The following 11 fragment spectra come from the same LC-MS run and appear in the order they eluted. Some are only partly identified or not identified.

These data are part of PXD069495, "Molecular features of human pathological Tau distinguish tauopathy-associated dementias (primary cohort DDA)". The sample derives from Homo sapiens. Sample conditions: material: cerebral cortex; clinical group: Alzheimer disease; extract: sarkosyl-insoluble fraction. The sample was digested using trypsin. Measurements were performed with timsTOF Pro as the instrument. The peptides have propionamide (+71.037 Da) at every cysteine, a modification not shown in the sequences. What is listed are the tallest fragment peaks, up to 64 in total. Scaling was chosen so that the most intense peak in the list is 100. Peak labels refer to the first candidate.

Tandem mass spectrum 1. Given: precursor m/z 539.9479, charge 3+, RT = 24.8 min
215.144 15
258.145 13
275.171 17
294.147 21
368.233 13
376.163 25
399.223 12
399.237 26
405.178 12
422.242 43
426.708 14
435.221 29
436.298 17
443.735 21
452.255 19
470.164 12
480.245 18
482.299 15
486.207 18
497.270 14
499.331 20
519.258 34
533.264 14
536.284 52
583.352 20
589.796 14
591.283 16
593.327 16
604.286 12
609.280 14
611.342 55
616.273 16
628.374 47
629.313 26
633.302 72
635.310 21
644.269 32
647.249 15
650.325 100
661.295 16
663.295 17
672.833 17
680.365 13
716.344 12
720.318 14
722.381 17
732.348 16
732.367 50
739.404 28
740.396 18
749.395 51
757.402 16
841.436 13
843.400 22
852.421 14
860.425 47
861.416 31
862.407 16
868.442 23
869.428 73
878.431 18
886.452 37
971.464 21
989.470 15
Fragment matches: y2 at 275.171, y3 at 422.242, y4 at 536.284, y5 at 633.302, y6 at 732.367, y7 at 861.416, b4 at 499.331, b5 at 628.374, b6 at 757.402, b7 at 886.452, b7(2+) at 443.735, y2-NH3 at 258.145, y4-NH3 at 519.258, y5-NH3 at 616.273, y7-H2O at 843.400, b3-H2O at 368.233, b4-NH3 at 482.299, b5-NH3 at 611.342, b6-H2O at 739.404, b6-NH3 at 740.396, b7-H2O at 868.442, b7-NH3 at 869.428, b7-NH3(2+) at 435.221, b9-NH3(2+) at 533.264, b10-H2O(2+) at 589.796
Plausible peptides: {"KKELEEEVN(-nh3)NFQK": "45%", "KKELEEEVNN(-nh3)FQK": "5%", "another sequence or form": "50%"}
Too few site-determining ions to place the modification firmly.
Measured neutral mass: 1616.822 Da

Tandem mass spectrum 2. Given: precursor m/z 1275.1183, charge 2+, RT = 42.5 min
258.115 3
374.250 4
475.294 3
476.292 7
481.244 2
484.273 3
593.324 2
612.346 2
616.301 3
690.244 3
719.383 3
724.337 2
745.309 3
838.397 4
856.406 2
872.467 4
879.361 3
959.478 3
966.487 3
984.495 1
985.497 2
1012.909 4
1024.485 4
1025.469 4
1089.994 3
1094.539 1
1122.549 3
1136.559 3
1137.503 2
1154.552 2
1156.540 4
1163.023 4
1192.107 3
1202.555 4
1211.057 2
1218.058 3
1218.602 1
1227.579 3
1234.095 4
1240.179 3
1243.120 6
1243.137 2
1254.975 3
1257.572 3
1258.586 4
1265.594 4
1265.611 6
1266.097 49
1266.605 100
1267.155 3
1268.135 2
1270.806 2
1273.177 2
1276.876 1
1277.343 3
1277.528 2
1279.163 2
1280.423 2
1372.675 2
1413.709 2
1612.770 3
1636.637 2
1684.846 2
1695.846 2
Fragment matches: y4 at 475.294, y10 at 1136.559, y19(2+) at 1089.994, b5 at 612.346, b7 at 856.406, b8 at 984.495, b14 at 1612.770, y9-CH4SO at 959.478, y13-CH4SO at 1372.675, b4-H2O at 481.244, b6-NH3 at 724.337, b7-H2O at 838.397, b8-H2O at 966.487, b9-H2O at 1094.539, p-H2O(2+) at 1265.611, p-NH3(2+) at 1266.097, int(LQEL) at 484.273, b8 isotope at 985.497, p-NH3(2+) isotope at 1266.605
Plausible peptides: {"QLQELEDKQNADISAM(ox)QDTINK at M+1": "45%", "QLQELEDKQN(deam)ADISAM(ox)QDTINK": "10%", "another sequence or form": "45%"}
Measured neutral mass: 2548.222 Da (M+1 peak)

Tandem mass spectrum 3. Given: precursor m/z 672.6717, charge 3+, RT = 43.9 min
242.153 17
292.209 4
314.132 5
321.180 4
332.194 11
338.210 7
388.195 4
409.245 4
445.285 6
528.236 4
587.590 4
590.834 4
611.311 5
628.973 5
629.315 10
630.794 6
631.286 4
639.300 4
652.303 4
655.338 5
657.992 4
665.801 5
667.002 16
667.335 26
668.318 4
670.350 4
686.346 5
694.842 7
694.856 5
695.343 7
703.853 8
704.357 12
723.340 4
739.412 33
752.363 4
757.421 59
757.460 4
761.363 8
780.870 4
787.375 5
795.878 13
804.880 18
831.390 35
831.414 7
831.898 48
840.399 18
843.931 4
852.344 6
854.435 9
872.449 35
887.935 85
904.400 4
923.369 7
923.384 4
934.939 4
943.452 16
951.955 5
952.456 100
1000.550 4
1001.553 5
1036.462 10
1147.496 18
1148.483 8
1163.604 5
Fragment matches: no assignments
Plausible peptides: not identified
Measured neutral mass: 2014.993 Da

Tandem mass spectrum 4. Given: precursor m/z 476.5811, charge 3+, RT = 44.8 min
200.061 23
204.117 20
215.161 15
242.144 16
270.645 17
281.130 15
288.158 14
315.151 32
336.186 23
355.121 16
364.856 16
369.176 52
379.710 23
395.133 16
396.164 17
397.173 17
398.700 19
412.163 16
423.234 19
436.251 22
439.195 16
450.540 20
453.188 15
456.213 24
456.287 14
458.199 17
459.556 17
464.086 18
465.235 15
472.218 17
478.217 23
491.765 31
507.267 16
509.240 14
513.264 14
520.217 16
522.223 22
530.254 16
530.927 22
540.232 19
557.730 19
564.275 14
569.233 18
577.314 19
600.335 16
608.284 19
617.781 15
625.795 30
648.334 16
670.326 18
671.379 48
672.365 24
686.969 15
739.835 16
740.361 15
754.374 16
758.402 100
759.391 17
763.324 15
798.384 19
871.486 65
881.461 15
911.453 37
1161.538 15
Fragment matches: y5 at 600.335, y6 at 671.379, y6(2+) at 336.186, y7 at 758.402, y7(2+) at 379.710, y8 at 871.486, y8(2+) at 436.251, b5 at 670.326, y9-NH3(2+) at 491.765, y11-H2O(2+) at 648.334, b3-NH3 at 412.163, int(ADD(-h2o)L) at 397.173
Plausible peptides: {"NQWQLSADD(-h2o)LKK": "15%", "NQWQLSAD(-h2o)DLKK": "10%", "another sequence or form": "75%"}
Too few site-determining ions to place the modification firmly.
Measured neutral mass: 1426.721 Da

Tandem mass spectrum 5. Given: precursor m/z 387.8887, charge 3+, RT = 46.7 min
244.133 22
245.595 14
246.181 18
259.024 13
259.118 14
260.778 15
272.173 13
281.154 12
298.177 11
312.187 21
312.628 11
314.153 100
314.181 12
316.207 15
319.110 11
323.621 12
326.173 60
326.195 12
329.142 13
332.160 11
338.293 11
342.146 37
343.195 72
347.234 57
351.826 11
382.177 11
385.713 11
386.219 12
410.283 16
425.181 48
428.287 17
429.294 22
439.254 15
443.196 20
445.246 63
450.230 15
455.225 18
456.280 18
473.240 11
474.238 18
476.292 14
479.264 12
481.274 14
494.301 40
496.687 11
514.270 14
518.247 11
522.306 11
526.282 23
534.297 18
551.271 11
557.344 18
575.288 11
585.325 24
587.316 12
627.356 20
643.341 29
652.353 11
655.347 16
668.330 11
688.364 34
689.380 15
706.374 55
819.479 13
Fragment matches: y2 at 246.181, y3 at 347.234, y4 at 494.301, y6 at 706.374, b2 at 244.133, b3 at 343.195, b4 at 456.280, b5 at 585.325, y4-H2O at 476.292, y6-H2O at 688.364, b3-NH3 at 326.173, b4-NH3 at 439.254, b8-NH3(2+) at 450.230, a4 at 428.287, int(T(-h2o)FT) at 332.160, int(LET(-h2o)F) at 473.240
Plausible peptides: {"KDVLET(-h2o)FTVK": "80%", "KDVLE(-h2o)TFTVK": "5%"}
Too few site-determining ions to place the modification firmly.
Protein match: CD9 antigen (CD9, P21926)
Taxon: Homo sapiens
Measured neutral mass: 1160.644 Da

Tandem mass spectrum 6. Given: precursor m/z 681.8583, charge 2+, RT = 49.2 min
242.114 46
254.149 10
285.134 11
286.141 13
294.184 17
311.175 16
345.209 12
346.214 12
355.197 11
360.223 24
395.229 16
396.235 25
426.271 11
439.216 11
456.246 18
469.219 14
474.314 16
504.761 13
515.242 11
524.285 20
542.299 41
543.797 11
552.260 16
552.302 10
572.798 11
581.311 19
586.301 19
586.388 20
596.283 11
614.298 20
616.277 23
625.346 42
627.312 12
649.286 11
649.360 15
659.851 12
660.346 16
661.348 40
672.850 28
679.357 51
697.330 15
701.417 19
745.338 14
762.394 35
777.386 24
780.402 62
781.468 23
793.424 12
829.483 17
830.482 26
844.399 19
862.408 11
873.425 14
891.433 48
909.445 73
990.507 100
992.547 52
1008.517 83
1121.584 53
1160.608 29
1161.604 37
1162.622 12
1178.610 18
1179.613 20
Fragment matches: y2 at 294.184, y3 at 395.229, y4 at 542.299, y5 at 679.357, y6 at 780.402, y7 at 909.445, y8 at 1008.517, y8(2+) at 504.761, y10 at 1178.610, b3 at 242.114, b4 at 355.197, y4-H2O at 524.285, y5-H2O at 661.348, y6-H2O at 762.394, y7-H2O at 891.433, y8-H2O at 990.507, y9-H2O(2+) at 552.302, y10-H2O at 1160.608, y10-NH3 at 1161.604, p-H2O(2+) at 672.850, int(HF) at 285.134, y10 isotope at 1179.613
Plausible peptides: {"T(-h2o)TGIVETHFTFK": "35%", "TT(-h2o)GIVETHFTFK": "35%", "TTGIVET(-h2o)HFTFK": "10%", "TTGIVE(-h2o)THFTFK": "5%", "another sequence or form": "15%"}
Too few site-determining ions to place the modification firmly.
Measured neutral mass: 1361.702 Da

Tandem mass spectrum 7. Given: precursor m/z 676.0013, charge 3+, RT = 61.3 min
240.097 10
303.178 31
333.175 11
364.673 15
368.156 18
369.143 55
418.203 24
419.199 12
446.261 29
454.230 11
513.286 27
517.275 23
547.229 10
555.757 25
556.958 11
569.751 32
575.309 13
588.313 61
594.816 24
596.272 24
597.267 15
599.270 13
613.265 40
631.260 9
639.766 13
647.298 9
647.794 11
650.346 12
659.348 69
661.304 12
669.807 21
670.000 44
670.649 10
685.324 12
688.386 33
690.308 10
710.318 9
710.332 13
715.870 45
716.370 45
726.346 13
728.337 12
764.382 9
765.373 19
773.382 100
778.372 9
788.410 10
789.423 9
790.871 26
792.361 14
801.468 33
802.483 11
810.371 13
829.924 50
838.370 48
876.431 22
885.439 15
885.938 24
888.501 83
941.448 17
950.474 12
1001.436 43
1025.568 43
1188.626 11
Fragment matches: y3 at 333.175, y4 at 446.261, y5 at 575.309, y6 at 688.386, y7 at 801.468, y8 at 888.501, y9 at 1025.568, y9(2+) at 513.286, y10 at 1188.626, y10(2+) at 594.816, y12(2+) at 715.870, y13(2+) at 773.382, y14(2+) at 829.924, b2 at 240.097, b3 at 368.156, b5 at 596.272, b6 at 710.318, b7 at 838.370, b8 at 1001.436, b9(2+) at 569.751, b10(2+) at 613.265, b11(2+) at 669.807, b12(2+) at 726.346, b13(2+) at 790.871, y13-H2O(2+) at 764.382, y15-NH3(2+) at 885.439, b11-NH3(2+) at 661.304, a7 at 810.371, p-H2O(3+) at 670.000, y12(2+) isotope at 716.370, y15-NH3(2+) isotope at 885.938
Plausible peptides: {"QE(-h2o)QIDNQYHSLLELGEK": "80%", "QEQID(-h2o)NQYHSLLELGEK": "5%", "another sequence or form": "15%"}
Too few site-determining ions to place the modification firmly.
Protein match: Isoform 3 of Spectrin alpha chain, non-erythrocytic 1 (SPTAN1, Q13813-3)
Taxon: Homo sapiens
Measured neutral mass: 2024.982 Da

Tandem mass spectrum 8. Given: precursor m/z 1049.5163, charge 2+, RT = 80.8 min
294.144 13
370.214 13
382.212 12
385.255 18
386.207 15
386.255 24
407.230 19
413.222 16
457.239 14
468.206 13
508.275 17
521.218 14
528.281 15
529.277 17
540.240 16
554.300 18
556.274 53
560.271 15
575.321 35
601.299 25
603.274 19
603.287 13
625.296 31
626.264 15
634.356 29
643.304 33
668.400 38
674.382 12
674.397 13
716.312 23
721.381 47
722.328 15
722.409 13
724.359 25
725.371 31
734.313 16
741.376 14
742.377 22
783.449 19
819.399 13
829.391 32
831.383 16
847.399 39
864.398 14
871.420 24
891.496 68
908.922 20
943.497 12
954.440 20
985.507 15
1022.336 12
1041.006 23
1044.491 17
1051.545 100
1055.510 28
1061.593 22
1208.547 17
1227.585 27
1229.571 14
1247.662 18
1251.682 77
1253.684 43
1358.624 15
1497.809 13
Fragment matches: y2 at 294.144, y3 at 407.230, y4 at 554.300, y9 at 1055.510, y11 at 1227.585, b6 at 556.274, b7 at 643.304, b8 at 742.377, b9 at 871.420, b5-NH3 at 468.206, b7-H2O at 625.296, b8-H2O at 724.359, b10-H2O at 954.440, a6 at 528.281, p-NH3(2+) at 1041.006
Plausible peptides: {"N(deam)GQLAASVETAGDSELFLM(ox)K": "60%", "NGQ(deam)LAASVETAGDSELFLM(ox)K": "5%", "another sequence or form": "35%"}
Too few site-determining ions to place the modification firmly.
Measured neutral mass: 2097.018 Da

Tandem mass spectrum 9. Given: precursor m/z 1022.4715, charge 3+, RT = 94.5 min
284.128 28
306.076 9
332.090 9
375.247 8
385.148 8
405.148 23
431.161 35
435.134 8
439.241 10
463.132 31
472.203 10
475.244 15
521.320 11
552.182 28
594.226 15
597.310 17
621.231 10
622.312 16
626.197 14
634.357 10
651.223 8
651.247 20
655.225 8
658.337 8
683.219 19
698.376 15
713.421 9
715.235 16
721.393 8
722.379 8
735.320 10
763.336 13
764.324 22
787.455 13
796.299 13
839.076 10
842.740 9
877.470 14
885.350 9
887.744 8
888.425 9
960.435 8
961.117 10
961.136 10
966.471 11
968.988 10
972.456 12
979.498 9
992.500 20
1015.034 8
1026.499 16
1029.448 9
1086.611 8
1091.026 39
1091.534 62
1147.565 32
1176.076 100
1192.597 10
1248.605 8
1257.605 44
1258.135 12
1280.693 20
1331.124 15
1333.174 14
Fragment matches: y3 at 475.244, y4 at 622.312, y7 at 877.470, y7(2+) at 439.241, y8 at 992.500, y10 at 1192.597, y17(2+) at 968.988, y18(2+) at 1026.499, y19(2+) at 1091.026, y20(2+) at 1147.565, y21(2+) at 1176.076, y22(2+) at 1257.605, b4 at 552.182, b5 at 715.235, b7 at 885.350, y22-H2O(2+) at 1248.605, y19(2+) isotope at 1091.534
Plausible peptides: {"CDVM(diox)YGIEDTQDTVSLTVDGVVFHYR": "40%", "another sequence or form": "60%"}
Measured neutral mass: 3064.393 Da

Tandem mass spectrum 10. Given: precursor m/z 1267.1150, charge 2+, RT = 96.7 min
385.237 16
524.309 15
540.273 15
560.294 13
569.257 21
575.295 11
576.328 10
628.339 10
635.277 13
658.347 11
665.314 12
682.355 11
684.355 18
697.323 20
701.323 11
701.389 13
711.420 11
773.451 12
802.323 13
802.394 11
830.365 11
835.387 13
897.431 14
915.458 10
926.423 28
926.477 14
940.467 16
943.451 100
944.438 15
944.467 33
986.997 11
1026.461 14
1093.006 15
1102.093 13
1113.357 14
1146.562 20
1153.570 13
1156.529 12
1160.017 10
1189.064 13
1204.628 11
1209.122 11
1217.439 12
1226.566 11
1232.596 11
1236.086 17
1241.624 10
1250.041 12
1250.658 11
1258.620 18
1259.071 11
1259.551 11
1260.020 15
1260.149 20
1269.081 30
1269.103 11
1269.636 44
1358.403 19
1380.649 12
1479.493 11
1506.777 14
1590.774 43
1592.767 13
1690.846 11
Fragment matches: y11 at 1380.649, y13 at 1590.774, b5 at 569.257, b6 at 697.323, b8 at 943.451, b10 at 1153.570, b8-NH3 at 926.423, a8 at 915.458, p-NH3(2+) at 1258.620
Plausible peptides: {"IENPN(deam)QFVPLYTDPQEVLEMR": "25%", "IEN(deam)PNQFVPLYTDPQEVLEMR": "10%", "another sequence or form": "65%"}
Too few site-determining ions to place the modification firmly.
Measured neutral mass: 2532.215 Da

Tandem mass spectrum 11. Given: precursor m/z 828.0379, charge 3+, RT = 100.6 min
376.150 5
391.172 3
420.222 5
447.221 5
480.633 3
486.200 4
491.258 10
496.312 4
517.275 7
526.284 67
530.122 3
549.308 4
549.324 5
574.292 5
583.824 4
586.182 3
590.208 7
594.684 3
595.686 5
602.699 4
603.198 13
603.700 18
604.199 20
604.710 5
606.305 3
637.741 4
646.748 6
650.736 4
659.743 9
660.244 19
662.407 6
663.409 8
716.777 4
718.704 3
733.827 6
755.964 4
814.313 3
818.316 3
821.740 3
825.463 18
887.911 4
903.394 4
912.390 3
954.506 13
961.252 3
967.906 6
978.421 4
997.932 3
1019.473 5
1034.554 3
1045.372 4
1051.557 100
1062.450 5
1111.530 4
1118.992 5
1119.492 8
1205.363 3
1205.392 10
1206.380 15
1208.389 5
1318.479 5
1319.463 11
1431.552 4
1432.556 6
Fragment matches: y4 at 549.308, y5 at 662.407, y6 at 825.463, y7 at 954.506, y8 at 1051.557, y8(2+) at 526.284, b5 at 606.305, b9 at 1205.392, b10 at 1318.479, b11 at 1431.552, y8-H2O(2+) at 517.275, b11 isotope at 1432.556
Plausible peptides: {"VFIMDNCEELIPEYLNFIR with an iron(III) ion in place of three protons (+52.911 Da); the site is not settled": "40%", "another sequence or form": "60%"}
Measured neutral mass: 2481.092 Da